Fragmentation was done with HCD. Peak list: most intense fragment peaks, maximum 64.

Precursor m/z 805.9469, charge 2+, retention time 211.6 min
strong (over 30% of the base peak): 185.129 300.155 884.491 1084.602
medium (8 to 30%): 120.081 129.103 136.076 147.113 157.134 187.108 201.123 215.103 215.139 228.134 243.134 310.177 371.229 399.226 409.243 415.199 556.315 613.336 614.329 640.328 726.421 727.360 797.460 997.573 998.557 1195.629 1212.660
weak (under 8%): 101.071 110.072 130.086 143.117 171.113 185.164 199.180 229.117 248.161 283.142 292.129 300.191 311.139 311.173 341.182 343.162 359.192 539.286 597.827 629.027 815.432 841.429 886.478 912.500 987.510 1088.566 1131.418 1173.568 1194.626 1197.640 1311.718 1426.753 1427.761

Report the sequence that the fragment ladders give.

Given a precursor m/z of 805.9469 and a charge of 2+, the neutral mass equals 1609.879 Da.

y-ion ladder, read starting at the C-terminus, from H2O plus a proton (19.018):
y1 147.113: +128.095 = K
y2 310.177: +163.064 = Y
y3 409.243: +99.066 = V
y4 556.315: +147.072 = F
y5 613.336: +57.021 = G
y6 726.421: +113.085 = L/I
y7 797.460: +71.039 = A
y8 884.491: +87.031 = S
y9 997.573: +113.082 = L/I
y10 1084.602: +87.029 = S
y11 1212.660: +128.058 = Q
y12 1311.718: +99.058 = V
y13 1426.753: +115.035 = D
Remaining mass between the last y ion and MH+: 184.13 = a gap that could be A + L/I

b-ion series, N-terminus onward, starting at 1.007 (a proton):
b2 185.129: +184.122 = a gap that could be A + L/I
b3 300.155: +115.026 = D
b4 399.226: +99.071 = V
b 998.557: +599.331 = a gap, not read here

Reading, N- to C-terminus: <184.122>DVQSLSALGFVYK (unresolved stretches are given as masses). Any L could be I.

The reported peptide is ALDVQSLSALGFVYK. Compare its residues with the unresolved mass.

184.122 = AL (calculated 184.121)
The whole peptide comes to 1609.872 Da, against 1609.879 measured.

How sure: 0.99
Peak labels: 101.071 immonium Q; 120.081 immonium F; 129.103 y1-H2O; 130.086 y1-NH3; 136.076 immonium Y; 143.117 internal LG-CO; 147.113 y1; 157.134 a2; 171.113 internal LG; 185.129 b2; 187.108 internal DV-CO; 201.123 internal SL; 215.103 internal DV; 228.134 internal VQ; 229.117 internal LD; 300.155 b3; 310.177 y2; 343.162 internal DVQ; 359.192 internal SLSA; 371.229 a4; 399.226 b4; 409.243 y3; 539.286 y4-NH3; 556.315 y4; 597.827 y11-H2O++; 613.336 y5; 726.421 y6; 797.460 y7; 884.491 y8; 997.573 y9; 998.557 b10; 1084.602 y10; 1195.629 y11-NH3; 1212.660 y11; 1311.718 y12; 1426.753 y13; 1427.761 y13 isotope